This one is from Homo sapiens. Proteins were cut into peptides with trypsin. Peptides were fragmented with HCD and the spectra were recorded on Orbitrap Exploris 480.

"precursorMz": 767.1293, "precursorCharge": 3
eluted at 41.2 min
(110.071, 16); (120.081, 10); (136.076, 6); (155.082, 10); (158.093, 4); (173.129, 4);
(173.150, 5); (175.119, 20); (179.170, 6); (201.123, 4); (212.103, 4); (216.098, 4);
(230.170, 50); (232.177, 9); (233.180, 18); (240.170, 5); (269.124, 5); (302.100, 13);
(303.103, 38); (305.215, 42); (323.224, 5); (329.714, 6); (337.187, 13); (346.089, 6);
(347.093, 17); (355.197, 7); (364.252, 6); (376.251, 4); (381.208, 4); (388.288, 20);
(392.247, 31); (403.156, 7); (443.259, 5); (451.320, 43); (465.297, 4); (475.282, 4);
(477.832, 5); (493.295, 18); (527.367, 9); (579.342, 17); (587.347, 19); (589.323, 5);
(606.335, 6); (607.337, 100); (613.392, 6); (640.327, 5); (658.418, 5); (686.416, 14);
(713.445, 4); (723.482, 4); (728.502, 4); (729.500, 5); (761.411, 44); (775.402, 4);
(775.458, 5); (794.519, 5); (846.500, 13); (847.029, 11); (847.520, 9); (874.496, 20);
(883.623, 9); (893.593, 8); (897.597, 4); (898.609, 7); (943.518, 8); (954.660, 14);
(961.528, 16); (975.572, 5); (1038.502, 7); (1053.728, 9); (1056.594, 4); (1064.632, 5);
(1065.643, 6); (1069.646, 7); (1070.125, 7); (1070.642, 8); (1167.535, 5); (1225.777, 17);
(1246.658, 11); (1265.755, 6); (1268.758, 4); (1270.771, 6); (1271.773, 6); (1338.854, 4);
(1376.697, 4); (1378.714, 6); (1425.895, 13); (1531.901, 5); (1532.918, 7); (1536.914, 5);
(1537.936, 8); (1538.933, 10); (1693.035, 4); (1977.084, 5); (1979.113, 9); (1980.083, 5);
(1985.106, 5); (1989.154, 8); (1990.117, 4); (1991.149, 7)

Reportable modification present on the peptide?
Yes, a TMTpro tag on the N-terminus, a TMTpro tag on K13 and a TMTpro tag on K14.

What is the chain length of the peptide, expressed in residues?
Residues: 14.

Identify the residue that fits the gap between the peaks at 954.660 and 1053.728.
Delta = 99.068; match: valine (V) (residue mass 99.068).

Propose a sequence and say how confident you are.
  [+304.2071]-STNPGISIGDVAK[+304.2071]K[+304.2071]: 99%

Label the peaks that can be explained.
b3+ at 607.337 | b5+ at 761.411 | y1+ at 451.320 | cleaved tag at 305.215 | b1+ at 392.247 | b6+ at 874.496 | b2+ at 493.295 | y6+ at 1225.777 | a3+ at 579.342 | b7+ at 961.528 | y3+ at 954.660 | y8+ at 1425.895 | a6+ at 846.500 | y11++ at 847.029 | b10+ at 1246.658 | PG internal at 155.082 | y4+ at 1053.728 | y2+ at 883.623 | y4++ at 527.367 | b7-H2O+ at 943.518 | PGIS internal at 355.197 | y6++ at 613.392 | a1+ at 364.252 | y3++ at 477.832 | b3-H2O+ at 589.323 | NPG internal at 269.124 | y8++ at 713.445 | b2-H2O+ at 475.282 | b8-H2O+ at 1056.594 | TN internal at 216.098 | IS-CO internal at 173.129 | IS internal at 201.123 | a2+ at 465.297 | NP internal at 212.103 | y7+ at 1338.854

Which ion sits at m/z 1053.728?
For m/z 1053.728, the assignment is y4+: the last 4 residues (VAKK), charge 1+.

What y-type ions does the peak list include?
y1, y2, y3, y4, y6, y7, y8 and y11.

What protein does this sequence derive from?
High mobility group protein B3 (HMGB3, O15347), residues 113 to 126.